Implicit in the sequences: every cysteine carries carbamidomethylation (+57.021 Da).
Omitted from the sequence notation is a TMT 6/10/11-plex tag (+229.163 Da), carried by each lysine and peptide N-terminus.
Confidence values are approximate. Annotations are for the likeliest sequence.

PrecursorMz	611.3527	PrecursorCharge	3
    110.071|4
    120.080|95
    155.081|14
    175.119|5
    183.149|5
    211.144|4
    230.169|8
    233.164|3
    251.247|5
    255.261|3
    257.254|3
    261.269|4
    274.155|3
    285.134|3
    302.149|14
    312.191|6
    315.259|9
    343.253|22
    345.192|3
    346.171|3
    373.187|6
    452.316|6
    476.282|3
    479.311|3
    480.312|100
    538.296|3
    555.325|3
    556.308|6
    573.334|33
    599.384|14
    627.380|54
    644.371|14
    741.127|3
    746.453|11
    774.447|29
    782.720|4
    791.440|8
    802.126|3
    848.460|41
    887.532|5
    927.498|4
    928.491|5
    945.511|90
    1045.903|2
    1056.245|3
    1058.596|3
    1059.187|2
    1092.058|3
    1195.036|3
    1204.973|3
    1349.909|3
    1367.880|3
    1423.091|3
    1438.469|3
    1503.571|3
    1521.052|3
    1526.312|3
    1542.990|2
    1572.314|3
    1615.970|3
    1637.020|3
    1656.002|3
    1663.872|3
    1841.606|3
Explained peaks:
110.071: immonium H
120.080: immonium F
155.081: int PG
175.119: y1
183.149: int IP-CO
211.144: int IP
230.169: cleaved tag
285.134: int HF
302.149: int PGF
312.191: int PLT
315.259: a1
343.253: b1
346.171: y3-NH3
373.187: int PGFA
452.316: a2
476.282: y4
480.312: b2
555.325: y5-H2O
556.308: y5-NH3
573.334: y5
599.384: a3
627.380: b3
644.371: y6
746.453: a4
774.447: b4
791.440: y7
848.460: y8
887.532: b5
927.498: y9-H2O
928.491: y9-NH3
945.511: y9
1058.596: y10
Assignment: LHFFIPGFAPLTSR
Conf.: 0.99
Calculated mass: 1831.0348 Da
Precursor error: +0.8 ppm
Explained intensity: 87%
Backbone bonds with an ion: 11 of 13
Observed mass: 1831.036 Da

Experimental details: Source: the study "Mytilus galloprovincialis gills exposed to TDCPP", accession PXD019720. Taxon: Mytilus galloprovincialis. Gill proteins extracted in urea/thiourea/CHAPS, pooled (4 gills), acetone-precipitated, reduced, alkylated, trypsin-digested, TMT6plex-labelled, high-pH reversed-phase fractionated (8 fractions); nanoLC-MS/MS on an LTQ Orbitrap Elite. The digestion used trypsin. Source instrument: LTQ Orbitrap Elite.